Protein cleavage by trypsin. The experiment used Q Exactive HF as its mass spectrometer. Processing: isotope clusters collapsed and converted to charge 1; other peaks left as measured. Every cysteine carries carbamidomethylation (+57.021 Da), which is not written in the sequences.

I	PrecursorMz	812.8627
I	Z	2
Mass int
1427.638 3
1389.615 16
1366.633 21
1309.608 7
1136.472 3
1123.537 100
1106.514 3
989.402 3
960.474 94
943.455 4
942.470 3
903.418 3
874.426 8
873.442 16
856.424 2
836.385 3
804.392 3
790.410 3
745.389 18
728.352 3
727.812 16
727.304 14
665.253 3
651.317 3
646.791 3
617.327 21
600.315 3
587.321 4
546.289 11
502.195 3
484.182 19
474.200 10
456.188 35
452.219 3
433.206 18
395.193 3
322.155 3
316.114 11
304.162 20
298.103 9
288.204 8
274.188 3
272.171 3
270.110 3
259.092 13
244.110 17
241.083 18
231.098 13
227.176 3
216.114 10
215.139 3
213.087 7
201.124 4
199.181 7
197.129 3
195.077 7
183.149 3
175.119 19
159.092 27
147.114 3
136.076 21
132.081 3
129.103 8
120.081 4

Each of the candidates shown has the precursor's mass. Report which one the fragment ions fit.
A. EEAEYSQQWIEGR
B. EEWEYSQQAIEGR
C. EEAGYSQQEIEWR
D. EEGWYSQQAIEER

Best fit: D
b and y ions matched in the spectrum: 3 for A, 3 for B, 3 for C and 15 for D.

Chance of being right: 99%
What each peak is:
136.076,Imm-Y
159.092,Imm-W
175.119,y1
216.114,GW-CO internal
231.098,a2
241.083,b2-H2O
244.110,GW internal
259.092,b2
298.103,b3-H2O
304.162,y2
316.114,b3
433.206,y3
474.200,a4
484.182,b4-H2O
502.195,b4
546.289,y4
617.327,y5
646.791,y10-NH3(2+)
665.253,b5
728.352,y6-NH3
745.389,y6
856.424,y7-NH3
873.442,y7
942.470,y8-H2O
943.455,y8-NH3
960.474,y8
1106.514,y9-NH3
1123.537,y9
1309.608,y10
1366.633,y11